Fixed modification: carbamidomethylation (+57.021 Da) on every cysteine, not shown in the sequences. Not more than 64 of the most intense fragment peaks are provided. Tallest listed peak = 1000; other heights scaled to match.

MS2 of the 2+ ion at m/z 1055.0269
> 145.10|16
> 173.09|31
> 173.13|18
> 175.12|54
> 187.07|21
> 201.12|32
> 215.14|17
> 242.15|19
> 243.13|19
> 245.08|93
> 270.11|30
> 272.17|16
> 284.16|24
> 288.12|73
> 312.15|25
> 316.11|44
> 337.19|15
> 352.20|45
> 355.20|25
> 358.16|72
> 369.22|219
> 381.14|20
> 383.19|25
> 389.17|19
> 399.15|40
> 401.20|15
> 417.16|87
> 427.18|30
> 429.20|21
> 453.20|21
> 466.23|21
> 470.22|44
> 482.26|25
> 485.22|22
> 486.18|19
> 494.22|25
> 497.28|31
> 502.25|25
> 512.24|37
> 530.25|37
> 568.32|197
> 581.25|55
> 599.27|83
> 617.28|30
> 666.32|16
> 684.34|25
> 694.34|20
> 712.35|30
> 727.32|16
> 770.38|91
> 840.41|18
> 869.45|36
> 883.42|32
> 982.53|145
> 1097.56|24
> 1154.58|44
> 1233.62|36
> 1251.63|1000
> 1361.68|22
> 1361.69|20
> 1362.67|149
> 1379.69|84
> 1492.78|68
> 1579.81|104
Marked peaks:
mz,ion
145.10,a2+
173.09,b2+
173.13,int. LS-CO
175.12,y1+
187.07,int. AD
201.12,int. LS
215.14,int. EL-CO
242.15,int. LQ
243.13,int. EL
245.08,int. DE
270.11,b3-H2O+
272.17,y2+
288.12,b3+
316.11,int. ADE
352.20,y3-NH3+
358.16,int. DEL
369.22,y3+
383.19,int. PGDL
389.17,a4+
399.15,b4-H2O+
417.16,b4+
429.20,int. ADEL
482.26,int. PGDLV
497.28,y4+
502.25,a5+
512.24,b5-H2O+
530.25,b5+
568.32,y5+
599.27,b6-H2O+
617.28,b6+
666.32,y6-NH3+
712.35,b7-H2O+
770.38,y7+
840.41,b8-H2O+
869.45,y8+
982.53,y9+
1097.56,y10+
1154.58,y11+
1233.62,y12-H2O+
1251.63,y12+
1361.68,y13-H2O+
1362.67,y13-NH3+
1379.69,y13+
1492.78,y14+
1579.81,y15+
Peptide call: TADELSLQPGDLVSDAQPPR
Posterior probability: 99%
Formula: C89H145N25O34
Monoisotopic mass: 2108.0386 Da
Share of listed intensity explained: 88%
Bond coverage: 17 of 19
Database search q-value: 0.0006
Residues the ladder does not order: T1-A2, S14-D15

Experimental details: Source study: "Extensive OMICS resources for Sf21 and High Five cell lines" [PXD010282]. The study's record names Spodoptera frugiperda and Trichoplusia ni. Sample conditions: strain: Sf21; material: cells; extract: tryptic peptides, high pH reversed-phase prefractionated; method: MaxQuant Andromeda peak list, HCD FTMS. Digestion: trypsin. Peaks come from MaxQuant's processed lists, in which most multiply charged fragments are given as 1+.